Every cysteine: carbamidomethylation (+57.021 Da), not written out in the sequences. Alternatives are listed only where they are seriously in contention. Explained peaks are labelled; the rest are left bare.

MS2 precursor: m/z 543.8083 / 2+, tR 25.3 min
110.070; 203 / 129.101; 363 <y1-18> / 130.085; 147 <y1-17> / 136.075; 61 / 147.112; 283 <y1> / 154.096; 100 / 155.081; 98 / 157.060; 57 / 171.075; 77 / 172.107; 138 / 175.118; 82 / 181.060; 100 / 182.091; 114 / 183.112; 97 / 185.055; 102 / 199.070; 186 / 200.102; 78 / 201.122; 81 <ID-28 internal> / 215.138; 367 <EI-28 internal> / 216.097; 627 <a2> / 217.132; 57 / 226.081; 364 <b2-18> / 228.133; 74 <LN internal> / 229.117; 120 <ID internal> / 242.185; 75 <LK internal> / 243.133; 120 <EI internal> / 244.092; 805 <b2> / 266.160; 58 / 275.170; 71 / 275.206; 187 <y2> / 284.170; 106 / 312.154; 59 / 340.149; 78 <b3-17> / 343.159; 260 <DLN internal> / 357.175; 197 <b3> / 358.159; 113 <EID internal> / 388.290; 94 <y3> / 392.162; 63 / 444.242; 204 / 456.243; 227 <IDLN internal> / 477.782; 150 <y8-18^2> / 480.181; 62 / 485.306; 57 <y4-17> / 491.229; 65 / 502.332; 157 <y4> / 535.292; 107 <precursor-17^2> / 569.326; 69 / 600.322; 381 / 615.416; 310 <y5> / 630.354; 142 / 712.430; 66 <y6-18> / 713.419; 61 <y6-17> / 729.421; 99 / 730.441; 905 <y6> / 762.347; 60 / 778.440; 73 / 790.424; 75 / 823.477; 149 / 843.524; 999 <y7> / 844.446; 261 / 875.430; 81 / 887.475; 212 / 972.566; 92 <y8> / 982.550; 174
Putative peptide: NEIDLNLKK - confident, 99%
Elemental formula: C47H83N13O16
Precursor mass error: -5.5 ppm
Share of listed intensity explained: 65%
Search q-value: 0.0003
Protein's organism: Flavobacterium johnsoniae
Measured neutral mass: 1085.602 Da

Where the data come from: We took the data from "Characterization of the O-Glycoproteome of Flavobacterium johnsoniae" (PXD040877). The sample under study is from Flavobacterium johnsoniae UW101. The sample: strain: UW101; material: soluble fraction; extract: SDS-PAGE gel bands, trypsin digest. Digestion enzyme: trypsin. Recorded on Orbitrap Fusion Lumos.